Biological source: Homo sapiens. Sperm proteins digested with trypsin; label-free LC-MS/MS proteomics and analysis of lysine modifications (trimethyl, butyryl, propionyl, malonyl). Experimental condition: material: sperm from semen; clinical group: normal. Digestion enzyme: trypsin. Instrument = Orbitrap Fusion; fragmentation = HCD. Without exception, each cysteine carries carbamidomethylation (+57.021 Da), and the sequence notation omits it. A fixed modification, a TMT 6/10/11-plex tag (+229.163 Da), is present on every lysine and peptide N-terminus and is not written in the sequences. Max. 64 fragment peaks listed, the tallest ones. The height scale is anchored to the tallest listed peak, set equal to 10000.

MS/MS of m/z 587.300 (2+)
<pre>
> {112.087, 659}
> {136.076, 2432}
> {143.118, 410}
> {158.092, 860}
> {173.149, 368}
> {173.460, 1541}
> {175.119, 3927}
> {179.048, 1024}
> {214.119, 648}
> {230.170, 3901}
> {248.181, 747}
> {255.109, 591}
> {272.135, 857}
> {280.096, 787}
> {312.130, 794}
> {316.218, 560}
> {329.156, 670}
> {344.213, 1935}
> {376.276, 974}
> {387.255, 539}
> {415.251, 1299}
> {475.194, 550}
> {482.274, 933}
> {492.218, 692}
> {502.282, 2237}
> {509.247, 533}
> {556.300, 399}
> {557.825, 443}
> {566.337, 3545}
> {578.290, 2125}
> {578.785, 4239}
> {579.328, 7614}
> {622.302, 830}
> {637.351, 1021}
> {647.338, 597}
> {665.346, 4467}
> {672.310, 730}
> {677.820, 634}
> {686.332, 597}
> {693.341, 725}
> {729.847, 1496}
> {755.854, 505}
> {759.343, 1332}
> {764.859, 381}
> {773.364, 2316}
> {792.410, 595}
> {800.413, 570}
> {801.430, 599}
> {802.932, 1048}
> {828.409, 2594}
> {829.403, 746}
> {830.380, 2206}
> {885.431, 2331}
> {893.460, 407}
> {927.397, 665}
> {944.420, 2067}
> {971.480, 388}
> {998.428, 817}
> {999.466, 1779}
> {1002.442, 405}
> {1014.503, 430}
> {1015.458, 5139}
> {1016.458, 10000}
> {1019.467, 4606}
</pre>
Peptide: NASYYGNR
Assignment confidence: 0.90
Formula: C48[13C]4H77N14[15N]O16; Explained intensity: 45%; Bonds covered: 7 of 7; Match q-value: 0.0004; Precursor neutral mass: 1172.585 Da; Order not fixed by the main ion series: none
Matched peaks: 175.119 y1, 509.247 y4, 672.310 y5, 759.343 y6, 830.380 y7, 344.213 b1, 415.251 b2, 502.282 b3, 665.346 b4, 828.409 b5, 885.431 b6, 999.466 b7, 158.092 y1-NH3, 272.135 y2-NH3, 329.156 y3-NH3, 492.218 y4-NH3, 647.338 b4-H2O, 316.218 a1, 387.255 a2, 637.351 a4, 800.413 a5, 971.480 a7, 578.290 precursor-H2O^2+, 578.785 precursor-NH3^2+, 112.087 immonium R-NH3, 136.076 immonium Y, 230.170 whole tag